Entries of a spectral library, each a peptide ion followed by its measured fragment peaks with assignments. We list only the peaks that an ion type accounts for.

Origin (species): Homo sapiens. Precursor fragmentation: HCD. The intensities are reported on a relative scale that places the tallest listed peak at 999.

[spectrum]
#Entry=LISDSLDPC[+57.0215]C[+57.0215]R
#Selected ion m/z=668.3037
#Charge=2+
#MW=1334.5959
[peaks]
133.043 (63) "imm(C(cam))"; 173.128 (33) "IS-CO internal"; 175.118 (37) "y1"; 199.180 (702) "a2"; 201.123 (60) "IS internal"
203.066 (38) "SD internal"; 227.175 (198) "b2"; 272.087 (25) "SDS-H2O internal"; 290.099 (62) "SDS internal"; 298.139 (19) "ISD-H2O internal"
314.206 (29) "b3"; 316.150 (51) "ISD internal"; 403.183 (35) "ISDS internal"; 516.266 (25) "b5"; 575.203 (67) "y4-NH3"
592.232 (999) "y4"; 707.259 (147) "y5"; 820.341 (64) "y6"; 907.375 (166) "y7"; 1022.400 (85) "y8"
1091.420 (24) "y9-H2O"; 1109.433 (585) "y9"; 1222.509 (25) "y10"
Chance of being right: 0.99

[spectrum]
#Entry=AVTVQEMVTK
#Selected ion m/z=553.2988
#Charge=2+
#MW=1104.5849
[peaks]
84.045 (166) "imm(E-H2O)"; 84.081 (186) "imm(K-NH3)"; 101.071 (91) "imm(Q)"; 102.055 (309) "imm(E)"; 129.102 (225) "y1-H2O"
130.086 (44) "y1-NH3"; 143.118 (999) "a2"; 147.112 (131) "y1"; 171.112 (462) "b2"; 173.128 (441) "VT-CO internal"
183.112 (57) "VT-H2O internal"; 201.123 (180) "VT internal"; 228.134 (26) "VQ internal"; 244.164 (94) "a3"; 248.160 (143) "y2"
254.149 (182) "b3-H2O"; 258.108 (59) "QE internal"; 272.160 (161) "b3"; 329.182 (24) "TVQ internal"; 347.227 (96) "y3"
353.218 (52) "b4-H2O"; 357.176 (41) "VQE internal"; 389.147 (64) "QEM internal"; 458.223 (65) "TVQE internal"; 478.268 (102) "y4"
488.216 (51) "VQEM internal"; 544.293 (47) "precursor-H2O(2+)"; 607.311 (123) "y5"; 717.351 (66) "y6-H2O"; 718.342 (161) "y6-NH3"
735.368 (410) "y6"; 834.439 (185) "y7"; 935.482 (491) "y8"
Chance of being right: 0.99